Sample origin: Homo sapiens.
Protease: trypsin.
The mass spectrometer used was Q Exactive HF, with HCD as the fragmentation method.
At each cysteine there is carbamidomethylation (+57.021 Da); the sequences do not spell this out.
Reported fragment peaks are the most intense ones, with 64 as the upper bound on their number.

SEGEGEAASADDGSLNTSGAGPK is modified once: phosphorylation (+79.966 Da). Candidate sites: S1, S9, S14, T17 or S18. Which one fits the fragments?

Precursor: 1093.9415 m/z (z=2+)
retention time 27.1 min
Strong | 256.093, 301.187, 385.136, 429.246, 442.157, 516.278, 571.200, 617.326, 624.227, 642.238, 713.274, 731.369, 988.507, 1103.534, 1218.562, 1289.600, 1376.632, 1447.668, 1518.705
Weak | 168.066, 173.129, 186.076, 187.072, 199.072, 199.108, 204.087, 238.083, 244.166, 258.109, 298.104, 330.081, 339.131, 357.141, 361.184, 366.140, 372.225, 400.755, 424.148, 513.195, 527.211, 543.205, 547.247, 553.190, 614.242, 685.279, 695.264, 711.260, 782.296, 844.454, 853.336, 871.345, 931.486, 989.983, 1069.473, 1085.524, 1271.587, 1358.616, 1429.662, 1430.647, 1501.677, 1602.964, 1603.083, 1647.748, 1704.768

The ion evidence from y15 at 1376.632, y16 at 1447.668 and y17 at 1518.705 matches a modified S1 and not a modification on S9. The ions y11 at 988.507, y15 at 1376.632 and y16 at 1447.668 fit S1 and not S14. Placement on S1 fits y11 at 988.507, y15 at 1376.632 and y16 at 1447.668; placement on T17 does not. The residue carrying it is S1: S[Phospho]EGEGEAASADDGSLNTSGAGPK.

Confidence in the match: 0.99
Assigned peaks: 187.07 = int(EG), 199.07 = b2-98, 244.17 = y2, 256.09 = b3-98, 258.11 = int(GEA), 301.19 = y3, 372.23 = y4, 385.14 = b4-98, 429.25 = y5, 442.16 = b5-98, 516.28 = y6, 571.20 = b6-98, 617.33 = y7, 642.24 = b7-98, 713.27 = b8-98, 731.37 = y8, 844.45 = y9, 871.35 = b10-98, 931.49 = y10, 988.51 = y11, 1085.52 = y12-18, 1103.53 = y12, 1218.56 = y13, 1271.59 = y14-18, 1289.60 = y14, 1358.62 = y15-18, 1376.63 = y15, 1429.66 = y16-18, 1430.65 = y16-17, 1447.67 = y16, 1501.68 = y17-17, 1518.71 = y17, 1647.75 = y18, 1704.77 = y19